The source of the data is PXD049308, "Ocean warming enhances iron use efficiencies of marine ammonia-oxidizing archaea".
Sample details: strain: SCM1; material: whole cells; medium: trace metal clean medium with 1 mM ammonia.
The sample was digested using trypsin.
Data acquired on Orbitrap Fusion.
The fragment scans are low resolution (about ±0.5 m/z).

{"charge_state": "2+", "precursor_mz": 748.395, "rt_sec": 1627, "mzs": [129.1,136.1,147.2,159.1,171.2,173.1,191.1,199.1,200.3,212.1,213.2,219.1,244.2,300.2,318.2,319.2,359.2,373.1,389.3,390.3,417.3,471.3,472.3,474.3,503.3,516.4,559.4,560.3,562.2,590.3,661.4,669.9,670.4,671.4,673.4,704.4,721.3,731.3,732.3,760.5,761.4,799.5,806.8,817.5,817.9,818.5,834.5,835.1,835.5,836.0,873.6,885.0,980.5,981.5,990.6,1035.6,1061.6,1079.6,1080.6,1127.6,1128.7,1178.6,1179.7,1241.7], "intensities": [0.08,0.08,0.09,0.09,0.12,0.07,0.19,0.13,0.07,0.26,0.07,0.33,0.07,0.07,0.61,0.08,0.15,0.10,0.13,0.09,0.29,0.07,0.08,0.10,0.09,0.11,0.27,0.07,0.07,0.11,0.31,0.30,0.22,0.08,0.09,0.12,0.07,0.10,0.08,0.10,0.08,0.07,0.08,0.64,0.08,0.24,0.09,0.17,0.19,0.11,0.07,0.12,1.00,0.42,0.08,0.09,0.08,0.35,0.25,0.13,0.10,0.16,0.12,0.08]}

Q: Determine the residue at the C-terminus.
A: It is lysine (K).

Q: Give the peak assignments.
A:
mz,ion
980.5,y9
817.5,y8
318.2,b3
981.5,y9+i
1079.6,y10
219.1,b2
661.4,b6-H2O
417.3,b4
559.4,y5
1080.6,y10+i
191.1,a2
1178.6,y11
389.3,a4
1179.7,y11+i
516.4,b5
760.5,y7
673.4,y6
147.2,y1
129.1,y1-H2O
136.1,imm. Y
560.3,y5+i
300.2,b3-H2O
799.5,y8-H2O

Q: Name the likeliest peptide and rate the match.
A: AFVVVYGSNPSDLK
Match confidence: very high
Lower-ranked matches: none in contention

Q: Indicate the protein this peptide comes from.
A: Solute binding protein-like protein (Nmar_0618, A9A385), residues 226 to 239.

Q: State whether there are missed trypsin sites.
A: Missed cleavages: none.

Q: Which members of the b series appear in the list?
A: b2, b3, b4 and b5.

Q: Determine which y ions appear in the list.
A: y1, y5, y6, y7, y8, y9, y10 and y11.